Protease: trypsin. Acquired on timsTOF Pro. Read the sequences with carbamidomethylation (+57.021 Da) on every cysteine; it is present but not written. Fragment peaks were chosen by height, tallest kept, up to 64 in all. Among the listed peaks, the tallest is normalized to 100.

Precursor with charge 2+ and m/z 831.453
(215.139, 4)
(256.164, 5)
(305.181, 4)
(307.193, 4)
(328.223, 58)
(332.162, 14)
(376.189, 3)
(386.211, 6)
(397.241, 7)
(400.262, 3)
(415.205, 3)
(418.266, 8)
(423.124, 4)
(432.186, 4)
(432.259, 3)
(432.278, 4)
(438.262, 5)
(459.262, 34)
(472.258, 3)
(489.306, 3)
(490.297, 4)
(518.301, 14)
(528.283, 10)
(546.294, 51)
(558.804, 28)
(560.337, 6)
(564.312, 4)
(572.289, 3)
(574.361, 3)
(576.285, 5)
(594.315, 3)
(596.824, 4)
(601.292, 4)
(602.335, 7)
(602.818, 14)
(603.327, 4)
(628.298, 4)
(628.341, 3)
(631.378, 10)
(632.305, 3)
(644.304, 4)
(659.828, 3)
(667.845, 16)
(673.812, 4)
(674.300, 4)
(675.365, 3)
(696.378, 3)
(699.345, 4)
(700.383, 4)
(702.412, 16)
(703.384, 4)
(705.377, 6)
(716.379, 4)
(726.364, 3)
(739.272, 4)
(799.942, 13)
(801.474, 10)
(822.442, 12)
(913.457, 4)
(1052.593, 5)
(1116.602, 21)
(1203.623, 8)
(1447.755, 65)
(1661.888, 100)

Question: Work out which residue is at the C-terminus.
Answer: Residue: lysine (K).

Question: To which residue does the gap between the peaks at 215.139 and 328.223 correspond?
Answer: Here the gap is 113.084, a match for leucine or isoleucine (L/I) with its residue mass of 113.084.

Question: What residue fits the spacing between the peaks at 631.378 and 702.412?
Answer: The distance between the peaks is 71.034, which fits the residue mass of alanine (A), 71.037.

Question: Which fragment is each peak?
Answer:
y3: 305.181
y4: 418.266
y5: 489.306
y6: 560.337
y7: 631.378
y8: 702.412
y9: 801.474
y12: 1116.602
y12^2: 558.804
y13: 1203.623
y14^2: 667.845
y15: 1447.755
b2: 215.139
b3: 328.223
b4: 459.262
b5: 546.294
y4-18: 400.262
b5-18: 528.283
b7-18: 696.378
a5: 518.301
parent-18^2: 822.442
parent: 1661.888
int AAL: 256.164
int LMS: 332.162

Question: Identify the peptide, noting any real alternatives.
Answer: TLLMSPAM(+15.99)VAAAALTGK
Estimated probability: 0.99
Other contenders: n/a

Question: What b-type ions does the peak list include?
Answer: b2, b3, b4 and b5.

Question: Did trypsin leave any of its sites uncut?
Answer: There are none.

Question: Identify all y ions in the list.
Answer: y3, y4, y5, y6, y7, y8, y9, y12, y13, y14 and y15.